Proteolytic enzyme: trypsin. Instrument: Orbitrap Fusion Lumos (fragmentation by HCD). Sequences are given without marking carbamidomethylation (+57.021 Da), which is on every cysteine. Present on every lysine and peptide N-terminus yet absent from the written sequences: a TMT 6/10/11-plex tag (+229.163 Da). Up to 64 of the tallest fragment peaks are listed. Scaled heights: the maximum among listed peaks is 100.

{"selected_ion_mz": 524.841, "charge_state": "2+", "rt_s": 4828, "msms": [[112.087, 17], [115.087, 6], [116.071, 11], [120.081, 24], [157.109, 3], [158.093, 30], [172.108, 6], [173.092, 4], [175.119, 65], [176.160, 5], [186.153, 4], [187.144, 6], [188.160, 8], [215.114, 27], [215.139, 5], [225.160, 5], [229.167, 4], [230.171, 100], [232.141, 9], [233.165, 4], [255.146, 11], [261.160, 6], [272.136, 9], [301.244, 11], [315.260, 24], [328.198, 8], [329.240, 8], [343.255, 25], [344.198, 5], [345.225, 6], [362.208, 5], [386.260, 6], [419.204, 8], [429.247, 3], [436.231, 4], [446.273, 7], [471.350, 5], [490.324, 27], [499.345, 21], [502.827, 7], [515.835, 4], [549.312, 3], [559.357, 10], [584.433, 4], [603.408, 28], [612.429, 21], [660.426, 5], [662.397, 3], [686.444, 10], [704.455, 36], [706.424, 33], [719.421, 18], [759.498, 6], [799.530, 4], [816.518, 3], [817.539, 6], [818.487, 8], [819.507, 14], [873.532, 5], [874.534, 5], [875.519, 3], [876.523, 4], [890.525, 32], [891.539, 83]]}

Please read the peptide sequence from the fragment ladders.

The precursor at m/z 524.841, charge 2+, has a neutral mass of 1047.667 Da.

We read the y series from the C-terminus, starting from water plus a proton (19.018):
y1 175.119: +156.101 = R
y2 232.141: +57.022 = G
y3 345.225: +113.084 = L/I
y4 446.273: +101.048 = T
y5 559.357: +113.084 = L/I
y6 706.424: +147.067 = F
Intact peptide (MH+) less the final y ion: 342.25 = L/I with the terminal +229.16

Here is the b series, read from the N-terminus and starting from a proton (1.007):
b1 343.255: +342.248 = L/I with the terminal +229.16
b2 490.324: +147.069 = F
b3 603.408: +113.084 = L/I
b4 704.455: +101.047 = T
b5 817.539: +113.084 = L/I
From the last b ion to the whole peptide (MH+ - H2O): 213.13 = a gap, perhaps G + R, or N + V

The match is the peptide IFLTIGR. Its calculated mass is 1047.664 Da. The ladders do not distinguish L from I.

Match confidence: confident
Fragment assignments: intact tag (230.171), y1 (175.119), b4 (704.455), y6 (706.424), y1-NH3 (158.093), b3 (603.408), b2 (490.324), y2-NH3 (215.114), b1 (343.255), imm F (120.081), a1 (315.260), imm R-NH3 (112.087), y5 (559.357), b4-H2O (686.444), y2 (232.141), y3-NH3 (328.198), y4 (446.273), internal-FL (261.160), y3 (345.225), internal-LT-CO (187.144), b5 (817.539), internal-FLT (362.208), internal-LT (215.139), internal-FLT-H2O (344.198), parent-H2O++ (515.835), b5-H2O (799.530), internal-FL-CO (233.165), y1-H2O (157.109), y4-NH3 (429.247)
Apparently also in the isolation window: VGLLFGGR, 2+, precursor 524.33. Ions: b2 (386.260), y4 (436.231), b3 (499.345), y5 (549.312), b4 (612.429), y6 (662.397), y7 (719.421), b5 (759.498), b6 (816.518), b7 (873.532)